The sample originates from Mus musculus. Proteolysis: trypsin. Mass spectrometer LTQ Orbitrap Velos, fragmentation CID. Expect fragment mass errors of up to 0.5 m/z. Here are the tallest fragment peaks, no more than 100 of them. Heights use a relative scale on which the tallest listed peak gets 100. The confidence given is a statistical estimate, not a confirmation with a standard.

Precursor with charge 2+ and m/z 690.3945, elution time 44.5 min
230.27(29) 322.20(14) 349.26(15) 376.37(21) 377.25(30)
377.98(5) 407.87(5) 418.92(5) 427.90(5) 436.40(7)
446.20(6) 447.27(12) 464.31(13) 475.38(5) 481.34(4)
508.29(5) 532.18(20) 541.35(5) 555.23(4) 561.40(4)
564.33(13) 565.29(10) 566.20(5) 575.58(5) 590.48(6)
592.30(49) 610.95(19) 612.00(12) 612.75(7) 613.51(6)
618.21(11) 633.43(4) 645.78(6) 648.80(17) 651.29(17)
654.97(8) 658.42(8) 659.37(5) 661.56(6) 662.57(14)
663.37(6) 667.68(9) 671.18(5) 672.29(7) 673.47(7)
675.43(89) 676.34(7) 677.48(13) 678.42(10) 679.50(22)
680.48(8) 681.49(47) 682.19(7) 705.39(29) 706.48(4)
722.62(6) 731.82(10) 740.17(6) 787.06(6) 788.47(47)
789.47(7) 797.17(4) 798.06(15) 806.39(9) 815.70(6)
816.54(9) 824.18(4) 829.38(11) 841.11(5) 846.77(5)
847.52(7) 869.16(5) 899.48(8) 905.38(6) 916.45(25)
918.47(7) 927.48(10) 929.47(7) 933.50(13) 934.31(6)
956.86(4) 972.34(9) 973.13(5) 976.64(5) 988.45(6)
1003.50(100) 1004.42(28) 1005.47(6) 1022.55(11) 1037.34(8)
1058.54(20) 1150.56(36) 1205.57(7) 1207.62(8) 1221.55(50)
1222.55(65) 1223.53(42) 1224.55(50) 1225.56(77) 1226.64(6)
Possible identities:
* (+229.16)-FSQIC(+125.05)AK(+229.16)	very strong, 99%
PTMs: a TMT 6/10/11-plex tag on the N-terminus, N-ethylmaleimide on C5 and a TMT 6/10/11-plex tag on K7; Chemical formula: C57[13C]8H104N12[15N]2O16S; Monoisotopic mass: 1378.7685 Da; Precursor error: +4.3 ppm; Bonds covered: 6 of 6; Protein: ATP synthase F(1) complex subunit epsilon, mitochondrial (Atp5f1e, P56382); Residues: 15-21; Taxon: Mus musculus; Observed mass: 1378.774 Da
Fragment assignments: a1 at 349.26, y1 at 376.37, b1 at 377.25, b2-H2O at 446.20, y2 at 447.27, b2 at 464.31, a3 at 564.33, b3 at 592.30, y3-NH3 at 658.42, y3-NH3 13C at 659.37, y3 at 675.43, y3 13C at 676.34, precursor-H2O²⁺ at 681.49, b4 at 705.39, b4 13C at 706.48, y4 at 788.47, y4 13C at 789.47, y5-NH3 at 899.48, y5 at 916.45, b5 at 933.50, b5 13C at 934.31, y6 at 1003.50